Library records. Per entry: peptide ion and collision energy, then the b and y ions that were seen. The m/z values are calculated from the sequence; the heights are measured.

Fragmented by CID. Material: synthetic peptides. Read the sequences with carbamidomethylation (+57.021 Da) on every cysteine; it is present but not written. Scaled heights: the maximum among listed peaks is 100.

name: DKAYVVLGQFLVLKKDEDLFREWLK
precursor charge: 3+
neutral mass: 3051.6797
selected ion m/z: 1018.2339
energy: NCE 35
288.163  1 y4^2
289.153  1 b5^2
315.166  2 b3
366.214  1 y5^2
395.229  1 b7^2
446.276  2 y3
478.230  3 b4
496.290  1 y7^2
553.803  1 y8^2
561.303  1 b10^2
575.319  2 y4
577.298  8 b5
618.325  2 y9^2
667.379  1 b12^2
675.838  1 y10^2
676.366  7 b6
731.420  2 y5
739.886  3 y11^2
789.451  14 b7
803.933  2 y12^2
846.472  3 b8
852.016  2 b15^2
860.475  5 y13^2
878.488  2 y6
910.009  6 y14^2
966.551  5 y15^2
974.051  5 b17^2
974.531  5 b9
991.572  12 y7
1031.565  3 b18^2
1040.085  6 y16^2
1088.107  1 b19^2
1104.115  10 y17^2
1106.599  4 y8
1121.599  1 b10
1132.625  100 y18^2
1161.641  2 b20^2
1189.168  69 y19^2
1234.683  2 b11
1235.642  8 y9
1238.702  95 y20^2
1239.691  21 b21^2
1288.236  69 y21^2
1304.213  3 b22^2
1333.751  3 b12
1350.669  4 y10
1369.768  57 y22^2
1397.252  5 b23^2
1405.286  42 y23^2
1446.836  2 b13
1478.764  4 y11
1574.930  1 b14
1606.859  2 y12
1703.025  1 b15
1719.943  1 y13
1818.052  1 b16
1819.011  1 y14
1932.095  1 y15
1947.095  1 b17
//

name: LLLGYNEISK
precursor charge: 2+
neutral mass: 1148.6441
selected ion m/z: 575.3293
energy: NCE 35
227.175  30 b2
234.145  3 y2
340.259  8 b3
347.229  1 y3
377.193  1 y6^2
397.281  3 b4
462.245  51 y8^2
476.271  2 y4
518.787  4 y9^2
560.344  4 b5
590.314  8 y5
674.387  1 b6
753.378  15 y6
803.430  1 b7
810.399  58 y7
916.514  3 b8
923.483  100 y8
1003.546  1 b9
1036.567  2 y9
//

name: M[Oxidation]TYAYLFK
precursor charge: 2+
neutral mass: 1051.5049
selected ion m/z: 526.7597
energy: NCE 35
249.090  27 b2
294.181  19 y2
321.186  1 y5^2
402.718  3 y6^2
407.265  22 y3
412.154  15 b3
453.242  1 y7^2
483.191  7 b4
570.329  28 y4
641.366  55 y5
646.254  4 b5
759.338  6 b6
804.429  100 y6
905.477  13 y7
906.407  11 b7
//

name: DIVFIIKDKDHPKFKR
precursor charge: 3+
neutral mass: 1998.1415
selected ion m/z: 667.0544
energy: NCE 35
229.118  19 b2
303.214  3 y2
328.187  22 b3
338.219  12 y5^2
406.748  43 y6^2
415.263  1 b7^2
450.282  6 y3
464.262  7 y7^2
472.776  2 b8^2
475.255  14 b4
528.309  29 y8^2
578.377  8 y4
585.823  27 y9^2
588.339  17 b5
594.337  9 b10^2
649.870  20 y10^2
675.430  34 y5
701.423  2 b6
706.412  56 y11^2
711.393  3 b12^2
762.954  55 y12^2
775.440  5 b13^2
812.489  26 y6
829.518  2 b7
836.488  100 y13^2
848.975  5 b14^2
886.023  57 y14^2
913.022  36 b15^2
927.516  7 y7
942.565  1 y15^2
944.545  18 b8
1055.611  6 y8
1072.640  4 b9
1170.638  5 y9
1187.667  20 b10
1298.733  1 y10
1324.726  4 b11
1549.874  1 b13
//

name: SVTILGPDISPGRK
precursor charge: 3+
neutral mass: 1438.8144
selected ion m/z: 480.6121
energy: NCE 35
147.113  1 y1
187.108  9 b2
229.148  1 y4^2
272.664  1 y5^2
288.155  3 b3
303.214  1 y2
329.206  3 y6^2
360.235  1 y3
401.239  4 b4
435.246  3 y8^2
457.288  1 y4
463.756  48 y9^2
514.324  9 b5
520.298  17 y10^2
544.320  1 y5
571.345  1 b6
576.840  9 y11^2
627.364  100 y12^2
647.362  1 b13^2
657.404  1 y6
668.398  1 b7
676.898  1 y13^2
772.431  1 y7
783.425  1 b8
896.509  1 b9
//

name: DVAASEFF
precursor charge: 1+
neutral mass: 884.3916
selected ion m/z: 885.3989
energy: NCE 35
286.140  2 b3
313.155  3 y2
357.177  5 b4
442.197  1 y3
444.209  4 b5
529.229  5 y4
573.251  30 b6
600.266  7 y5
671.304  12 y6
720.320  100 b7
770.372  1 y7
//

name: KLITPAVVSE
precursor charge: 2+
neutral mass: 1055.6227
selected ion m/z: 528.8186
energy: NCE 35
148.060  1 y1
235.092  32 y2
242.186  1 b2
277.189  1 b5^2
334.161  16 y3
355.270  12 b3
362.242  1 b7^2
411.776  8 b8^2
433.229  2 y4
455.292  13 b9^2
456.318  24 b4
504.266  1 y5
553.371  1 b5
601.319  25 y6
624.408  3 b6
702.367  20 y7
723.476  45 b7
815.451  1 y8
822.545  100 b8
909.577  21 b9
928.535  1 y9
//